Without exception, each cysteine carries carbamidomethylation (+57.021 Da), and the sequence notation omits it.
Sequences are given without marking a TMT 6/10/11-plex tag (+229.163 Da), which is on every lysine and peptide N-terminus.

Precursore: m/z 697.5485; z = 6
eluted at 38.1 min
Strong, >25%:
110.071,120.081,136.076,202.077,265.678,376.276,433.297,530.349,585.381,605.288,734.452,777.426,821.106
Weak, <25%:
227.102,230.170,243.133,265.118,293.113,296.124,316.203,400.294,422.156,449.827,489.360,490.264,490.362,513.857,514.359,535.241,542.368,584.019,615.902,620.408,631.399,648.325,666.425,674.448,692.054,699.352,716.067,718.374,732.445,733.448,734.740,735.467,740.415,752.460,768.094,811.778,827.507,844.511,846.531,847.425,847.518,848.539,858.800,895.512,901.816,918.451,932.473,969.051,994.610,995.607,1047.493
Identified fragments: 110.071 (immonium H), 120.081 (immonium F), 136.076 (immonium Y), 230.170 (tag ion), 243.133 (internal IE), 265.118 (internal EY-CO), 265.678 (y3++), 293.113 (internal EY), 316.203 (y4++), 376.276 (y1+), 400.294 (b3++), 433.297 (y2+), 449.827 (b4++), 513.857 (b5++), 514.359 (b5++ isotope), 530.349 (y3+), 542.368 (b6++), 615.902 (b7++), 631.399 (y4+), 666.425 (b8++), 692.054 (b15+++), 734.740 (b17+++), 777.426 (b18+++), 821.106 (b19+++), 844.511 (y7+), 858.800 (b20+++), 895.512 (b13++), 901.816 (b21+++), 969.051 (b14++)
Best match: KVIVQGFTGNEGTFHAGQMIEYGTNVVGGVTPGK, probability 0.99
Molecular formula: C179[13C]12H302N45[15N]3O54S; Theoretical neutral mass: 4179.2395 Da; Precursor mass error: +1.9 ppm; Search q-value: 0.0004; Neutral mass: 4179.247 Da; Termini: one end was not made by the enzyme

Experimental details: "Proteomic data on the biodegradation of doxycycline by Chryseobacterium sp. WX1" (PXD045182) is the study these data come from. This sample is of Chryseobacterium sp. P567 origin. The peptides come from proteins digested with trypsin. Instrument: Orbitrap Exploris 480 (fragmentation by HCD).